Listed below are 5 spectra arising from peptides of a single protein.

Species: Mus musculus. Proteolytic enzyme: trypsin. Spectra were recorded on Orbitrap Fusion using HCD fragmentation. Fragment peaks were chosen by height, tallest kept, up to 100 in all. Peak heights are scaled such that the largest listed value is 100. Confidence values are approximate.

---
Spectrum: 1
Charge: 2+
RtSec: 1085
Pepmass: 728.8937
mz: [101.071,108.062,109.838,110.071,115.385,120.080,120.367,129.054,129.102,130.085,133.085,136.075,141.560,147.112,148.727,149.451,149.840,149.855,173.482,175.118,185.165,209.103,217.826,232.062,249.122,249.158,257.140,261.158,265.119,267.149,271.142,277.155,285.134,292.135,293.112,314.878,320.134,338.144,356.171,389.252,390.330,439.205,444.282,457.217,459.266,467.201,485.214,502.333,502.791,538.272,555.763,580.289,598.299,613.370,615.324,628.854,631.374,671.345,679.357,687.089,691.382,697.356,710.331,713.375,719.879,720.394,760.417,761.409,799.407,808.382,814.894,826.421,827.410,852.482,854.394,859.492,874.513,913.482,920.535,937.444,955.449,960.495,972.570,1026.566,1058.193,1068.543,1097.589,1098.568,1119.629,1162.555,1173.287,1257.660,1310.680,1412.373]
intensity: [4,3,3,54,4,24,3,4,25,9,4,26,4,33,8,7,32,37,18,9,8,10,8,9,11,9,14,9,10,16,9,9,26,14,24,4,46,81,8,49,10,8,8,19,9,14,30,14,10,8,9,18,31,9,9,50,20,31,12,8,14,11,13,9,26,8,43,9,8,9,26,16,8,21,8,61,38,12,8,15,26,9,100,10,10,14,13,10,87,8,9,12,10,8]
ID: EAHFLVEELK(gg)K, near certain, 99%
Fragment ions: y(1) 147.11, y(2) 389.25, y(3) 502.33, y(4) 631.37, y(5) 760.42, y(6) 859.49, y(7) 972.57, y(8) 1119.63, y(9)^2 628.85, b(3) 338.14, b(4) 485.21, b(5) 598.30, b(6) 697.36, b(7) 826.42, b(8) 955.45, b(9) 1068.54, b(10) 1310.68, y(1)-H2O 129.10, y(1)-NH3 130.09, y(4)-H2O 613.37, b(3)-H2O 320.13, b(4)-H2O 467.20, b(5)-H2O 580.29, b(6)-H2O 679.36, b(8)-H2O 937.44, a(4) 457.22, precursor-H2O^2 719.88, int. AH 209.10, int. HF-CO 257.14, int. FL 261.16, int. HF 285.13, int. AHF 356.17, immonium H 110.07, immonium F 120.08

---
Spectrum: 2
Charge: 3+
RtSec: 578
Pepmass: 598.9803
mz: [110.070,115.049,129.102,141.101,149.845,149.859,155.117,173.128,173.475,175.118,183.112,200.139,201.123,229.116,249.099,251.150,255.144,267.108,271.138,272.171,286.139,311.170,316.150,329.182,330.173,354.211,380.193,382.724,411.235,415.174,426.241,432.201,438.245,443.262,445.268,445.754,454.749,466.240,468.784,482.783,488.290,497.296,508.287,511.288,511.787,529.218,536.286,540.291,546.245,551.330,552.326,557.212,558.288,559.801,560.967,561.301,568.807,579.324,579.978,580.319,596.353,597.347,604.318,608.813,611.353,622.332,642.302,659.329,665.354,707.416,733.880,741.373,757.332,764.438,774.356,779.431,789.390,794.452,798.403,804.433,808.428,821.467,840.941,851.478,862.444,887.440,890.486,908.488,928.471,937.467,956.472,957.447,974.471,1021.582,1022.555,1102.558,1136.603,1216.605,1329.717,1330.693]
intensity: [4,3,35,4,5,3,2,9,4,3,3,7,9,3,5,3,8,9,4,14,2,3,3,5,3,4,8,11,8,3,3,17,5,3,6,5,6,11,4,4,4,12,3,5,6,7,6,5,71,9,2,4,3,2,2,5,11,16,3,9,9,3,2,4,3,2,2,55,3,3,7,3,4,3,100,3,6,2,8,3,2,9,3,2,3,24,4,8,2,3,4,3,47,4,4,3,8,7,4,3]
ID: AKEHLK(gg)SLDINC(cam)PR, near certain, 99%
Fragment ions: y(1) 175.12, y(2) 272.17, y(3) 432.20, y(4) 546.25, y(5) 659.33, y(5)^2 330.17, y(6) 774.36, y(7) 887.44, y(8) 974.47, y(9) 1216.61, y(9)^2 608.81, y(10)^2 665.35, y(11)^2 733.88, y(12)^2 798.40, y(13)^2 862.44, b(2) 200.14, b(3) 329.18, b(4) 466.24, b(5) 579.32, b(6) 821.47, b(6)^2 411.24, b(7) 908.49, b(7)^2 454.75, b(8) 1021.58, b(8)^2 511.29, b(9) 1136.60, b(9)^2 568.81, y(2)-NH3 255.14, y(3)-NH3 415.17, y(4)-NH3 529.22, y(5)-NH3 642.30, y(6)-NH3 757.33, y(8)-H2O 956.47, y(8)-NH3 957.45, y(12)-H2O^2 789.39, b(2)-NH3 183.11, b(3)-H2O 311.17, b(6)-NH3 804.43, b(7)-H2O 890.49, b(9)-H2O^2 559.80, a(4) 438.25, a(5) 551.33, int. SL-CO 173.13, int. SL 201.12, int. LD 229.12, int. EH-H2O 249.10, int. HL 251.15, int. EH 267.11, int. SLD 316.15, int. EHL 380.19, int. LK(gg)S 443.26, int. KEHL 508.29, int. K(gg)SLD 558.29, int. HLK(gg)S 580.32, int. EHLK(gg) 622.33, immonium H 110.07, b(8)^2 iso1 511.79

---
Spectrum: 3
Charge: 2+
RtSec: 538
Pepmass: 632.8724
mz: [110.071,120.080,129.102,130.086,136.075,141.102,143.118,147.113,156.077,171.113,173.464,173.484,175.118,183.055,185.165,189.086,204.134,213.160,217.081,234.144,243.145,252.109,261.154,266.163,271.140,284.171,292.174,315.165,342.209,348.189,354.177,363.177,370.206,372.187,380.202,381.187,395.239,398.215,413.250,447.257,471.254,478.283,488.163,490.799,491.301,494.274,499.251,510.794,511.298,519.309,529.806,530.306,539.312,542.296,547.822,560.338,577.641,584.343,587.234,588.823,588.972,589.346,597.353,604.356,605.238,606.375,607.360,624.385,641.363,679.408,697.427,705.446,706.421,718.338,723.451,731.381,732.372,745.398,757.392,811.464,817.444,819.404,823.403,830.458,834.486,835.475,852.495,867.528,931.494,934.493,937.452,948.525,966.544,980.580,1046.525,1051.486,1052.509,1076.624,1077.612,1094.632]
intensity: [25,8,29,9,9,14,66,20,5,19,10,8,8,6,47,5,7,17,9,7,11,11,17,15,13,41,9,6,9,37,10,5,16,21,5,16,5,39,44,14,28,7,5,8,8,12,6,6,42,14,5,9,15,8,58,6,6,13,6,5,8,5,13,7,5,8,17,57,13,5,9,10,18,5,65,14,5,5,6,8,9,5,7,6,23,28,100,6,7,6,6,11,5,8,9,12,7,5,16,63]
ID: AVK(gg)EVLLNHK, near certain, 99%
Fragment ions: y(1) 147.11, y(2) 284.17, y(3) 398.22, y(4) 511.30, y(5) 624.39, y(6) 723.45, y(7) 852.50, y(8) 1094.63, y(8)^2 547.82, y(9)^2 597.35, b(2) 171.11, b(3) 413.25, b(4) 542.30, b(5) 641.36, b(7) 867.53, y(1)-H2O 129.10, y(1)-NH3 130.09, y(2)-H2O 266.16, y(3)-H2O 380.20, y(3)-NH3 381.19, y(4)-NH3 494.27, y(5)-NH3 607.36, y(6)-NH3 706.42, y(7)-H2O 834.49, y(7)-NH3 835.48, y(8)-H2O 1076.62, y(8)-NH3 1077.61, b(3)-H2O 395.24, a(2) 143.12, int. VL-CO 185.17, int. VL 213.16, int. NH 252.11, int. K(gg)E-H2O 354.18, int. K(gg)E 372.19, int. VK(gg)E 471.25, int. K(gg)EVL 584.34, immonium H 110.07

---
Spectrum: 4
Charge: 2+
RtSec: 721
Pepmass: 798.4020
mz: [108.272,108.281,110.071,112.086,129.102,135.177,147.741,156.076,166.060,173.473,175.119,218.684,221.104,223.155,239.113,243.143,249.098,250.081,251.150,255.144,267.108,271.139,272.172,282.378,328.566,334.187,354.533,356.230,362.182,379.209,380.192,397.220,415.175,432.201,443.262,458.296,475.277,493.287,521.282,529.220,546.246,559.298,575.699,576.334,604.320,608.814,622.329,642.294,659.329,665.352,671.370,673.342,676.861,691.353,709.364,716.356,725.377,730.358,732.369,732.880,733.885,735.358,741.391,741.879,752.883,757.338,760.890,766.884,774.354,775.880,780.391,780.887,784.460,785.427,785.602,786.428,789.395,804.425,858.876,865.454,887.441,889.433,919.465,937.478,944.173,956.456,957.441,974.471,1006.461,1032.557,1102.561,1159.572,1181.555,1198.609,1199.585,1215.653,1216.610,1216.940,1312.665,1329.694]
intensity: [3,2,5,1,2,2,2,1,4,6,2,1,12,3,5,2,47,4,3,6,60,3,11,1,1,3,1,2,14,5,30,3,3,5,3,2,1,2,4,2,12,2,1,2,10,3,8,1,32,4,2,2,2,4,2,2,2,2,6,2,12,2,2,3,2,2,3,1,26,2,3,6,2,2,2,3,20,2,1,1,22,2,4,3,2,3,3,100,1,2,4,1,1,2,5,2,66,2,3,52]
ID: EHLK(gg)SLDINC(cam)PR, near certain, 99%
Fragment ions: y(1) 175.12, y(2) 272.17, y(3) 432.20, y(4) 546.25, y(5) 659.33, y(6) 774.35, y(7) 887.44, y(8) 974.47, y(9) 1216.61, y(9)^2 608.81, y(10) 1329.69, y(10)^2 665.35, y(11)^2 733.89, b(2) 267.11, b(3) 380.19, b(4) 622.33, b(5) 709.36, b(7) 937.48, y(2)-NH3 255.14, y(3)-NH3 415.18, y(4)-NH3 529.22, y(6)-NH3 757.34, y(8)-H2O 956.46, y(8)-NH3 957.44, y(9)-H2O 1198.61, y(9)-NH3 1199.59, y(10)-NH3 1312.67, b(2)-H2O 249.10, b(3)-H2O 362.18, b(4)-H2O 604.32, b(5)-H2O 691.35, b(7)-H2O 919.47, b(8)-H2O 1032.56, a(2) 239.11, precursor-H2O^2 789.40, int. HL-CO 223.16, int. HL 251.15, int. LK(gg) 356.23, int. LK(gg)S 443.26, int. HLK(gg) 493.29, immonium H 110.07, immonium R-NH3 112.09

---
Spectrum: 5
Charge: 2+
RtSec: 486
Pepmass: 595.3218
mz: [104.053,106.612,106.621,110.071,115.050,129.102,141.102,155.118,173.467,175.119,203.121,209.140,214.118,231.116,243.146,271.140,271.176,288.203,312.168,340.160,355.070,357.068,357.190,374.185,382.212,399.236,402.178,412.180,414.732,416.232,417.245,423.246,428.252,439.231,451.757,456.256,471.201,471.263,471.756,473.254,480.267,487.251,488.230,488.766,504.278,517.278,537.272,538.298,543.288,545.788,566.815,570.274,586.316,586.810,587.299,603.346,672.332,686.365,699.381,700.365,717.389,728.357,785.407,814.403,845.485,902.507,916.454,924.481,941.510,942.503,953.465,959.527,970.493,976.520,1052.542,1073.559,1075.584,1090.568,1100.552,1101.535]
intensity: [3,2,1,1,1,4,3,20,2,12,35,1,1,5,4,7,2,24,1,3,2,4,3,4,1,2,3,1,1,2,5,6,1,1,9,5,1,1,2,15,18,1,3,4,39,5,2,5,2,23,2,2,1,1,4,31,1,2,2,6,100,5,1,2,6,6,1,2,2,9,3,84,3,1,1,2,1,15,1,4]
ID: VMK(gg)NVSEIR, near certain, 99%
Fragment ions: y(1) 175.12, y(2) 288.20, y(3) 417.25, y(4) 504.28, y(5) 603.35, y(6) 717.39, y(7) 959.53, y(7)^2 480.27, y(8) 1090.57, y(8)^2 545.79, b(2) 231.12, b(3) 473.25, b(4) 587.30, b(5) 686.37, y(2)-NH3 271.18, y(3)-H2O 399.24, y(4)-NH3 487.25, y(6)-H2O 699.38, y(6)-NH3 700.37, y(7)-H2O 941.51, y(7)-NH3 942.50, y(7)-H2O^2 471.26, y(7)-NH3^2 471.76, y(8)-NH3^2 537.27, b(4)-NH3 570.27, a(2) 203.12, precursor-H2O^2 586.32, precursor-NH3^2 586.81, int. NV 214.12, int. K(gg)N 357.19, int. MK(gg) 374.19, int. K(gg)NV 456.26, int. MK(gg)N 488.23, int. K(gg)NVS 543.29, immonium M 104.05

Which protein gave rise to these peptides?
Cytochrome P450 2E1 (Cyp2e1, Q05421).

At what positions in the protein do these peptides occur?
AVKEVLLNHK (85-94), EAHFLVEELKK (150-160), VMKNVSEIR (235-243), AKEHLKSLDINCPR (250-263), EHLKSLDINCPR (252-263).

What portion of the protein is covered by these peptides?
44/493 residues (9%).